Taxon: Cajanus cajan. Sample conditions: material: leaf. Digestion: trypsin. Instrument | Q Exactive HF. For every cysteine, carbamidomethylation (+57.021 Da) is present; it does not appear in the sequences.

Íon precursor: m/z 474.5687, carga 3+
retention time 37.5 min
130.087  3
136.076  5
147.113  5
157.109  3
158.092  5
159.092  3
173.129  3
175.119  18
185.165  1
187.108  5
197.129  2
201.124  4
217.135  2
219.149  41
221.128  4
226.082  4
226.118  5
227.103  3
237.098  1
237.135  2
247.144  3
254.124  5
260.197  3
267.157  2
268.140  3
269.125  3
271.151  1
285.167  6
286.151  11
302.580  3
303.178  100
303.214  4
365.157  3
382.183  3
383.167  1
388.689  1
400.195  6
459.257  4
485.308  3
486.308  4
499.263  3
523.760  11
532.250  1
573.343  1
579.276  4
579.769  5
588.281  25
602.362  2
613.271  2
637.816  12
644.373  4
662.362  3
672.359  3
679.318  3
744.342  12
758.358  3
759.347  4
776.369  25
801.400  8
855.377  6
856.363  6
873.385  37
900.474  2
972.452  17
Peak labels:
175.119: y1 +R
303.178: y2 +Q
532.250: y4 +ND
679.318: y5 +F
776.369: y6 +P
388.689: y6++
523.760: y8++ +NR
588.281: y9++ +E
637.816: y10++ +V
247.144: b2 +FV
157.109: y1-H2O
158.092: y1-NH3
285.167: y2-H2O
286.151: y2-NH3
400.195: y3-H2O
758.358: y6-H2O
759.347: y6-NH3
579.276: y9-H2O++
579.769: y9-NH3++
219.149: a2
271.151: NR internal
499.263: VENR internal
Sequence: FVENRPFNDQR (confidence 99%)
Mods: none; Formula: C62H92N20O19; Monoisotopic mass: 1420.6848 Da; Precursor mass error: -0.3 ppm; Explained intensity: 60%; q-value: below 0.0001; Precursor neutral mass: 1420.684 Da; Order taken from the database: N4-R5, N8-D9